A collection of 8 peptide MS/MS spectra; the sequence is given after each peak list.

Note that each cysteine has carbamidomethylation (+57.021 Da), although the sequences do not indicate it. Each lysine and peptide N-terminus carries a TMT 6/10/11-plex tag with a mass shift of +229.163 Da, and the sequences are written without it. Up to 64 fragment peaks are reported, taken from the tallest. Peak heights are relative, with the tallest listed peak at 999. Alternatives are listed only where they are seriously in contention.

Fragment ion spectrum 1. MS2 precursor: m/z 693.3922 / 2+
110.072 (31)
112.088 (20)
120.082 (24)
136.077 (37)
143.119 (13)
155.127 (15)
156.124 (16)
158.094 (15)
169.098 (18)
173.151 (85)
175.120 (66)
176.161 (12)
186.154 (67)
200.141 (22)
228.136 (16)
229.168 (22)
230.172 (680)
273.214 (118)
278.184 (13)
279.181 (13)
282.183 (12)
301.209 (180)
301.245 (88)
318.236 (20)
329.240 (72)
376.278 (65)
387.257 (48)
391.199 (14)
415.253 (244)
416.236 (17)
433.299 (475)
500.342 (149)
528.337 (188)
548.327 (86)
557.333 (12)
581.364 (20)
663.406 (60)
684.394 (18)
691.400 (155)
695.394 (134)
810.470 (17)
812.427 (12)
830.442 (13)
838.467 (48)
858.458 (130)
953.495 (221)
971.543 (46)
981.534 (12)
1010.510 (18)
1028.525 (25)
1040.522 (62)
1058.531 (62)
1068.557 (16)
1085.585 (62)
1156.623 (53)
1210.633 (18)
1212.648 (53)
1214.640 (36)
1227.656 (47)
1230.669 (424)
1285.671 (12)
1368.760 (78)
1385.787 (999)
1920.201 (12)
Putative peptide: ANLYFDGK (secure, 99%)
Identified fragments: {"parent": 1385.787, "intact tag": 230.172, "y2": 433.299, "b2": 415.253, "b6": 953.495, "b3": 528.337, "b1": 301.209, "b4": 691.400, "a3": 500.342, "y4": 695.394, "y5": 858.458, "a1": 273.214, "y3": 548.327, "y1": 376.278, "y7": 1085.585, "a4": 663.406, "b5": 838.467, "a2": 387.257, "y6": 971.543, "imm Y": 136.077, "imm F": 120.082, "int(NL-CO)": 200.141, "b7": 1010.510, "parent-H2O 2+": 684.394, "a5": 810.470, "int(NL)": 228.136, "y7-NH3": 1068.557, "int(NLY)": 391.199}

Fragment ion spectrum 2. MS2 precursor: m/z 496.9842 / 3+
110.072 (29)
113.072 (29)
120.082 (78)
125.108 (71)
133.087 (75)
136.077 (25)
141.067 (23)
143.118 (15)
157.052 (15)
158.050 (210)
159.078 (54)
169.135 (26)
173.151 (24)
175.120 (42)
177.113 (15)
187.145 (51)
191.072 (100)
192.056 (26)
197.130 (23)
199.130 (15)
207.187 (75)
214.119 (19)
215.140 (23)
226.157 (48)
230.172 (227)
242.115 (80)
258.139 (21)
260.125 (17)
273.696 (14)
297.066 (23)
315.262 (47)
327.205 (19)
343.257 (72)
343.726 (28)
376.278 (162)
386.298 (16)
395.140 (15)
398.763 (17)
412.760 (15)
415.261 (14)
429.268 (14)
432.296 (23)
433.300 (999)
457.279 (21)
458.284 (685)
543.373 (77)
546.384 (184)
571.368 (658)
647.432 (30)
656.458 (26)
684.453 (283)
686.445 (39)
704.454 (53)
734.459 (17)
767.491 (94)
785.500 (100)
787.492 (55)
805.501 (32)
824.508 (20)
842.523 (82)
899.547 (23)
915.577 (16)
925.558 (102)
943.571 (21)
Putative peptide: IDIITGTLGK (secure, 99%)
Identified fragments: {"y2": 433.300, "b2": 458.284, "b3": 571.368, "b4": 684.453, "intact tag": 230.172, "y3": 546.384, "y1": 376.278, "b7-H2O": 925.558, "b5": 785.500, "b5-H2O": 767.491, "b6": 842.523, "int(TGT-H2O)": 242.115, "a3": 543.373, "b1": 343.257, "y6-H2O": 787.492, "int(TG)": 159.078, "y5": 704.454, "int(IT-CO)": 187.145, "a1": 315.262, "y5-H2O": 686.445, "y6": 805.501, "y4": 647.432, "y5-H2O 2+": 343.726, "a4": 656.458, "int(IT)": 215.140, "int(IT-H2O)": 197.130, "int(TG-H2O)": 141.067, "b7": 943.571, "b6-H2O": 824.508, "int(TGT)": 260.125, "a7": 915.577, "y3 2+": 273.696}

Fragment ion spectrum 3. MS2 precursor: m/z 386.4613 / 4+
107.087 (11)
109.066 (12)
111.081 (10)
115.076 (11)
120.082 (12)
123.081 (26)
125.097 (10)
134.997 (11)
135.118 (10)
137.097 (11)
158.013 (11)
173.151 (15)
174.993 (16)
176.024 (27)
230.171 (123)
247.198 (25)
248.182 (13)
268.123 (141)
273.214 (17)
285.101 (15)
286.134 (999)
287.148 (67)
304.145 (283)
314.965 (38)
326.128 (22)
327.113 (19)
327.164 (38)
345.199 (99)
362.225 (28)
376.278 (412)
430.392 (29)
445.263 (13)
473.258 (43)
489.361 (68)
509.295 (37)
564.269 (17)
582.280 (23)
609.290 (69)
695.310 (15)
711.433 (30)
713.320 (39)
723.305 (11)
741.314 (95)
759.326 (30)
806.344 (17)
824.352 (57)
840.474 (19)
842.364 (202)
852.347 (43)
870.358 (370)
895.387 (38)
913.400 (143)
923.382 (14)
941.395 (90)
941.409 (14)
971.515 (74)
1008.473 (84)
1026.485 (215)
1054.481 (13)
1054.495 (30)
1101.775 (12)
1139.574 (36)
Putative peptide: DVDNAYM[+15.9949]IK (probable, 90%)
Identified fragments: {"y1": 376.278, "intact tag": 230.171, "b1": 345.199, "y2": 489.361, "b7": 1054.481}

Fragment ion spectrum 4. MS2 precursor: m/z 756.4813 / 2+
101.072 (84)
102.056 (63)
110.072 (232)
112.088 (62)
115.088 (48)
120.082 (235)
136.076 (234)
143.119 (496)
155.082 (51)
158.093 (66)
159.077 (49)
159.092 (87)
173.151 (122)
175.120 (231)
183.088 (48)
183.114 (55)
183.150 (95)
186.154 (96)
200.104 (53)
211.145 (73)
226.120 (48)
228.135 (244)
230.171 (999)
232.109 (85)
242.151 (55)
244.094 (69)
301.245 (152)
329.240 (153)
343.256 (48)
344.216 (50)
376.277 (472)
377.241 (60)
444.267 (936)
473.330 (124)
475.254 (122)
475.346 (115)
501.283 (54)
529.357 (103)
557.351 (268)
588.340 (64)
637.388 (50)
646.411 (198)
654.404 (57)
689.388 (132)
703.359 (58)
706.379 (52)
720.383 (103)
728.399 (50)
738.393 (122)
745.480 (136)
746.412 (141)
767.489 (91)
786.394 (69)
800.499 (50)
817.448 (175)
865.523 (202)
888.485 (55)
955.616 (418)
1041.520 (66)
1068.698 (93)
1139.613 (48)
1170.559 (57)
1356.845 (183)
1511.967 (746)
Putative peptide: VDIPIVGNVK (secure, 99%)
Identified fragments: {"intact tag": 230.171, "b2": 444.267, "parent": 1511.967, "y1": 376.277, "y7": 955.616, "b3": 557.351, "y4": 646.411, "b1": 329.240, "a1": 301.245, "y5": 745.480, "y2": 475.346, "a3": 529.357, "y8": 1068.698, "b5": 767.489, "b4": 654.404}

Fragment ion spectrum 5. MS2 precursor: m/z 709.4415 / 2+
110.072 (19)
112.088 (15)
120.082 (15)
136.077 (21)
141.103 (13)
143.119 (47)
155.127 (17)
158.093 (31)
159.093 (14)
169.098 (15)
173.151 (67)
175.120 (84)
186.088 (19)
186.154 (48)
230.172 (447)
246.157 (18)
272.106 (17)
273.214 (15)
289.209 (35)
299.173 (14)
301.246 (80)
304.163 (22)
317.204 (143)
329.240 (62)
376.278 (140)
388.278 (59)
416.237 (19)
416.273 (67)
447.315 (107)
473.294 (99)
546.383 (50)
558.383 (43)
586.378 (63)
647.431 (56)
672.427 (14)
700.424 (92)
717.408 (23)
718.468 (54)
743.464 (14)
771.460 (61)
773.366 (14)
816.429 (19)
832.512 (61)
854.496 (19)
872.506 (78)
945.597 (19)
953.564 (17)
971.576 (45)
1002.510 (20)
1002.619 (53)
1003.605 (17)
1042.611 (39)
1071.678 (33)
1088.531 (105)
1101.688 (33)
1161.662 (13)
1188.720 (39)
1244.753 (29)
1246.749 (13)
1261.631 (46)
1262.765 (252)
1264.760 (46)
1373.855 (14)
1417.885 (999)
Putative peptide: SVGLNATVAK (secure, 99%)
Identified fragments: {"parent": 1417.885, "intact tag": 230.172, "b1": 317.204, "y1": 376.278, "y2": 447.315, "b3": 473.294, "b5": 700.424, "b7": 872.506, "b2": 416.273, "b4": 586.378, "y6": 832.512, "b6": 771.460, "a2": 388.278, "y4": 647.431, "y5": 718.468, "y8": 1002.619, "y3": 546.383, "b8": 971.576, "a4": 558.383, "b9": 1042.611, "a1": 289.209, "y9": 1101.688, "b7-H2O": 854.496, "y7": 945.597, "b8-H2O": 953.564, "a5": 672.427, "int(LNA)": 299.173, "a6": 743.464}

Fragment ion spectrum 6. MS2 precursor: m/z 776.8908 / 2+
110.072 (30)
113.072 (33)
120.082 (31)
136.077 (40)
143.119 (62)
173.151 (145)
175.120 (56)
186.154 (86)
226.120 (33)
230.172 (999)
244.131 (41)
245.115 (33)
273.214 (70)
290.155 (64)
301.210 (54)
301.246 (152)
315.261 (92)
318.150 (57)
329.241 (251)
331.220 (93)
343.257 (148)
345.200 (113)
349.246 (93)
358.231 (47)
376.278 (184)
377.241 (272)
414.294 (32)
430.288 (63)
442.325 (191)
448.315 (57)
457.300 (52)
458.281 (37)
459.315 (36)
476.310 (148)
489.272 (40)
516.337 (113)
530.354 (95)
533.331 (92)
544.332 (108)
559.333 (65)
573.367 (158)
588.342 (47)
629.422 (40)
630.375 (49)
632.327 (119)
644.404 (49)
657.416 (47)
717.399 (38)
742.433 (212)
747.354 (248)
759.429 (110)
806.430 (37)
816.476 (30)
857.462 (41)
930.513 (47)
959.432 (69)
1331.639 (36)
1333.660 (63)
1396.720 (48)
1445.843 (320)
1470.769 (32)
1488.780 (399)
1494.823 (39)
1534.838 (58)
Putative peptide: TWDDPDAM[+15.9949]K (probable, 90%)
Identified fragments: {"intact tag": 230.172, "b4": 747.354, "y5-CH4SO": 742.433, "y1": 376.278, "b3": 632.327, "y3-CH4SO": 530.354, "b1": 331.220, "b6": 959.432, "y6-CH4SO": 857.462, "y5": 806.430, "y2-CH4SO": 459.315}

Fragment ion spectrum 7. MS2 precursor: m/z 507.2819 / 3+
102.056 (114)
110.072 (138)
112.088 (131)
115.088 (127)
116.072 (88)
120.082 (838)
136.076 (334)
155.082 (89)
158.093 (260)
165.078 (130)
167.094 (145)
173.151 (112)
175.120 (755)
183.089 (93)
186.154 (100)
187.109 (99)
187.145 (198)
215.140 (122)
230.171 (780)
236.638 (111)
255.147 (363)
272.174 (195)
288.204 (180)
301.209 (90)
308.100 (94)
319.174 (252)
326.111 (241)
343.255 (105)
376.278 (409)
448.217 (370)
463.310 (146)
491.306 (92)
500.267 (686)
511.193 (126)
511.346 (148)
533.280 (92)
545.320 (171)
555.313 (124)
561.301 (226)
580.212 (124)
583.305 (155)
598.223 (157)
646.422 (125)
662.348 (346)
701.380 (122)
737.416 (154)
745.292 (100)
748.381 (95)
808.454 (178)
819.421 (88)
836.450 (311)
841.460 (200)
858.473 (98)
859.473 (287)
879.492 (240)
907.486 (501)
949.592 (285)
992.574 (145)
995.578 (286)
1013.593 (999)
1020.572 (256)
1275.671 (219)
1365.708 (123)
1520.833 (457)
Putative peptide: RESYAALPMPR (secure, 99%)
Identified fragments: {"intact tag": 230.171, "y1": 175.120, "y4": 500.267, "b6": 907.486, "y2-NH3": 255.147, "imm Y": 136.076, "b5": 836.450, "y1-NH3": 158.093, "b7": 1020.572, "a6": 879.492, "y2": 272.174, "a5": 808.454, "a7": 992.574, "imm R-NH3": 112.088, "imm E": 102.056, "b4-NH3": 748.381, "b5-NH3": 819.421}

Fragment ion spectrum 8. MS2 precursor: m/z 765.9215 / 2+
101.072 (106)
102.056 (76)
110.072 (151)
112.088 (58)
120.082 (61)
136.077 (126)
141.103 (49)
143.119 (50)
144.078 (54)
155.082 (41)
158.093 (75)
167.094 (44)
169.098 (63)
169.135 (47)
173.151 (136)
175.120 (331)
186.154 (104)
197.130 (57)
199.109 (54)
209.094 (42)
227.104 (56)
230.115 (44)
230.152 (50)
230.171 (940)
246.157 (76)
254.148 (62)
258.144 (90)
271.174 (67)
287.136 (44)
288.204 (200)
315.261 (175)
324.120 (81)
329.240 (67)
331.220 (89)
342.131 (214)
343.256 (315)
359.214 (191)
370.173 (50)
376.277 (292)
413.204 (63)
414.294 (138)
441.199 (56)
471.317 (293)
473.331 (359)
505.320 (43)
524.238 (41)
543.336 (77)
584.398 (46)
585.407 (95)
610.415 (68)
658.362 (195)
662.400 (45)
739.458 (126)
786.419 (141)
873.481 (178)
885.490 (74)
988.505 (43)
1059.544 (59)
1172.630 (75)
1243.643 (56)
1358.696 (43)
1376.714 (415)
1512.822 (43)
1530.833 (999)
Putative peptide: ELADQVTQEIR (secure, 99%)
Identified fragments: {"parent": 1530.833, "intact tag": 230.171, "y1": 175.120, "y2": 288.204, "b4": 658.362, "b1": 359.214, "y7": 873.481, "b5": 786.419, "imm Q": 101.072, "a1": 331.220, "b3": 543.336, "imm E": 102.056, "y1-NH3": 158.093, "y10": 1172.630, "b6": 885.490, "y2-NH3": 271.174, "y9": 1059.544, "imm R-NH3": 112.088, "b9": 1243.643, "y8": 988.505}

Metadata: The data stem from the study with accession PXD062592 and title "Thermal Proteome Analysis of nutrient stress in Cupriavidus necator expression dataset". The biological source of the sample is Cupriavidus necator H16. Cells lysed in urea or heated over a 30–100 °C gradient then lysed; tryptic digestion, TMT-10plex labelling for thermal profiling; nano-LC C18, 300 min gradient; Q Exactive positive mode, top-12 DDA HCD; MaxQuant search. Proteins were subjected to digestion with trypsin. What were the spectra measured on? Q Exactive. The software merged each recognised isotope cluster into one peak at charge 1.